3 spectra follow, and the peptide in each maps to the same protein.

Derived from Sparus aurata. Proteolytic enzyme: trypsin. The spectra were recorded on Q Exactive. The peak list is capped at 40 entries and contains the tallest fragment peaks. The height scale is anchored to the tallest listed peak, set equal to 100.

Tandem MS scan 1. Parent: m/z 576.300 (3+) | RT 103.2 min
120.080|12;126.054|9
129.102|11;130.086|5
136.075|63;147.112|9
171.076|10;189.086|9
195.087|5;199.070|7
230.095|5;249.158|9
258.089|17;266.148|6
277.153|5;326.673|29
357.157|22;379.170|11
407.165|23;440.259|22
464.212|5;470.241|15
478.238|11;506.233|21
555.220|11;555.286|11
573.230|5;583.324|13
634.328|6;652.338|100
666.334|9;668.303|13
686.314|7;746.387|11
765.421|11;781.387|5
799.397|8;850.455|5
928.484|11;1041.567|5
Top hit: ESPC[Carbamidomethyl]VLLYIPDGHVK
Confidence: very high, 99%
Ions assigned: 129.102 y1-H2O, 130.086 y1-NH3, 136.075 imm(Y), 147.112 y1, 189.086 a2, 195.087 int. GH, 199.070 b2-H2O, 230.095 int. PC[Carbamidomethyl]-CO, 249.158 int. LY-CO, 258.089 int. PC[Carbamidomethyl], 277.153 int. LY, 326.673 y6 2+, 357.157 int. PC[Carbamidomethyl]V, 407.165 int. PDGH, 440.259 y4, 470.241 int. PC[Carbamidomethyl]VL, 506.233 int. PDGHV, 555.220 b5-H2O, 555.286 y5, 573.230 b5, 583.324 int. PC[Carbamidomethyl]VLL, 634.328 y6-H2O, 652.338 y6, 668.303 b6-H2O, 686.314 b6, 746.387 int. PC[Carbamidomethyl]VLLY, 765.421 y7, 781.387 b7-H2O, 799.397 b7, 928.484 y8, 1041.567 y9

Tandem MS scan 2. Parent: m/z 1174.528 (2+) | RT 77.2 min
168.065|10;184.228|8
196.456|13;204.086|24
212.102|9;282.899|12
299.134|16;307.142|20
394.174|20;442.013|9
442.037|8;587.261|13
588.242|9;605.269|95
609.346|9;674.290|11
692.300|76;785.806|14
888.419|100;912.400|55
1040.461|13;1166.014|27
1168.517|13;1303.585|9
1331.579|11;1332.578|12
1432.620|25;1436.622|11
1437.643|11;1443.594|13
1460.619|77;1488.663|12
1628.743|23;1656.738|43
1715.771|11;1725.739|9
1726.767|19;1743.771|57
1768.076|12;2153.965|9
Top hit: RGFYIC[Carbamidomethyl]DQQYEPVSPNSC[Carbamidomethyl]K
Confidence: very high, 99%
Ions assigned: 212.102 int. PN, 299.134 int. SPN, 307.142 y2, 394.174 y3, 587.261 y5-H2O, 588.242 y5-NH3, 605.269 y5, 674.290 y6-H2O, 692.300 y6, 888.419 y8, 912.400 b7, 1040.461 b8, 1166.014 prec-NH3 2+, 1168.517 b9, 1303.585 a10, 1331.579 b10, 1332.578 b10 iso1, 1432.620 a11, 1443.594 b11-NH3, 1460.619 b11, 1628.743 a13, 1656.738 b13, 1715.771 a14, 1743.771 b14

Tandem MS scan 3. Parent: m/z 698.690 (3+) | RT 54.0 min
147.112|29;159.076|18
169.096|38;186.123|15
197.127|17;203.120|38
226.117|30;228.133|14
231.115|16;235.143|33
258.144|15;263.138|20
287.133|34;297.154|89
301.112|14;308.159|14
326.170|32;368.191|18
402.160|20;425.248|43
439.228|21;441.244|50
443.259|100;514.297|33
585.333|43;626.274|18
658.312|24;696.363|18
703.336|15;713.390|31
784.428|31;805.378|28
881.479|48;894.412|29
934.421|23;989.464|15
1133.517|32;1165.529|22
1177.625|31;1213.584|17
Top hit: [Gln->pyro-Glu]-QITGQDYKPGAAPAQAAPAQK
Confidence: very high, 99%
Ions assigned: 147.112 y1, 159.076 int. TG, 169.096 int. AP, 197.127 a2, 226.117 int. PGA, 258.144 y2-NH3, 287.133 int. TGQ, 297.154 int. PAQ, 301.112 int. GQD, 308.159 b3-H2O, 326.170 b3, 368.191 int. APAQ, 402.160 int. TGQD, 425.248 y4-H2O, 439.228 int. PAQAA, 441.244 y9 2+, 443.259 y4, 514.297 y5, 585.333 y6, 626.274 b6, 696.363 y7-NH3, 713.390 y7, 784.428 y8, 881.479 y9, 1177.625 y13, 1213.584 b12
Likely interfering peptide: VYAQEFGEEAPR (2+, m/z 698.33): 263.138 b2, 658.312 y6, 805.378 y7, 934.421 y8, 1133.517 y10

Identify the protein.
Bifunctional glutamate/proline--tRNA ligase (EPRS1, A0A671YUF6).